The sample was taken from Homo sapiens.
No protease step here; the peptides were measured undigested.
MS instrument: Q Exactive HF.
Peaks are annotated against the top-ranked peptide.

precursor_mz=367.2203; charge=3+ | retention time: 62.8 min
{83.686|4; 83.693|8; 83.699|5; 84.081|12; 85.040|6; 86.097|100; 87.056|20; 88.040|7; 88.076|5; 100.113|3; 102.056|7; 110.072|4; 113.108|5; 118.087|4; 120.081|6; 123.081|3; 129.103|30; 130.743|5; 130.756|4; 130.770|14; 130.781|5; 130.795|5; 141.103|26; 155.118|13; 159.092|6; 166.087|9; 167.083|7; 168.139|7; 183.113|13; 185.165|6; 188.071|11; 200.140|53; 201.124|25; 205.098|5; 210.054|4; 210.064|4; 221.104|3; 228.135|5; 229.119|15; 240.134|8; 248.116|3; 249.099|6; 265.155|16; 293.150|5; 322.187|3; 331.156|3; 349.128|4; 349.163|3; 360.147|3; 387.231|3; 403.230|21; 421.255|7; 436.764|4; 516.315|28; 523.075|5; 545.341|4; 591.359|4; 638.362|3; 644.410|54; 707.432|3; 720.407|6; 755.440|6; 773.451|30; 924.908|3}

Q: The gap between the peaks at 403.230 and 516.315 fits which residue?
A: The difference is 113.085, which corresponds to leucine or isoleucine (L/I), residue mass 113.084.

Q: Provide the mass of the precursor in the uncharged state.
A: M = (m/z − 1.00728) × 3 = 1098.639 Da.

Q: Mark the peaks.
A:
* 118.087 = y1
* 403.230 = y3
* 516.315 = y4
* 644.410 = y5
* 773.451 = y6
* 387.231 = y6 2+
* 436.764 = y7 2+
* 228.135 = b2
* 229.119 = y2-H2O
* 755.440 = y6-H2O
* 87.056 = a1
* 200.140 = a2
* 84.081 = imm. K-NH3
* 86.097 = imm. L/I
* 102.056 = imm. E

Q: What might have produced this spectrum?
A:
1) NIVEKLREV - 99%

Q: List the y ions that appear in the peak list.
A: y1, y3, y4, y5, y6 and y7.